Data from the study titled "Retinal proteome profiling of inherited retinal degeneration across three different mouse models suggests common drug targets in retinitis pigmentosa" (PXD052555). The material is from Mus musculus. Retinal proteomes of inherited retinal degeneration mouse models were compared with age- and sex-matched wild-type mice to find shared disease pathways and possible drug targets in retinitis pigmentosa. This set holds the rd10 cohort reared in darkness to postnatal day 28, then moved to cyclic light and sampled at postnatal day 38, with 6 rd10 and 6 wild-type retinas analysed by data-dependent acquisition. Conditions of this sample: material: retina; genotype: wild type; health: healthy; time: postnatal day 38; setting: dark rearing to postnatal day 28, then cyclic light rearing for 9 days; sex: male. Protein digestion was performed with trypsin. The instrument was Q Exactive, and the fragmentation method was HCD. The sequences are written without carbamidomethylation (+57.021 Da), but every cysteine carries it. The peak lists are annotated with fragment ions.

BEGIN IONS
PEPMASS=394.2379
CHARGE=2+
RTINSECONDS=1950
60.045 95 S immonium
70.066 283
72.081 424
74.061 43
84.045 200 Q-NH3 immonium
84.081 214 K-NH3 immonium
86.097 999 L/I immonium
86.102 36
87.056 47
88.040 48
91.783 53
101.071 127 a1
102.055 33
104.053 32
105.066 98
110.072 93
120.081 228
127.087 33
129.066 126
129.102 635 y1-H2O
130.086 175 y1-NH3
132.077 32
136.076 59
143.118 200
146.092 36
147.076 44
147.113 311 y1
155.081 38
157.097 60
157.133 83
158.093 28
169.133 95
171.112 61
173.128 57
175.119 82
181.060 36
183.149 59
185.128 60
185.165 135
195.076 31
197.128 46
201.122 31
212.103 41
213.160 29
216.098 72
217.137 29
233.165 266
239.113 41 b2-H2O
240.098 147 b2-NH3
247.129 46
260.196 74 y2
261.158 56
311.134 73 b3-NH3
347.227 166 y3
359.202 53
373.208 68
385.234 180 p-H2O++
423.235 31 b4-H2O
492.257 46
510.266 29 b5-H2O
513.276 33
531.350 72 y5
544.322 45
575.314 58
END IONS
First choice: QQALSLK
Probability correct: 98%
Other candidates: n/a
Chemical formula: C34H62N10O11
Calculated mass: 786.4600 Da
Backbone bonds with an ion: 4 of 6
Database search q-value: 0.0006
Precursor neutral mass: 786.461 Da
Residues the ladder does not order: A3-L4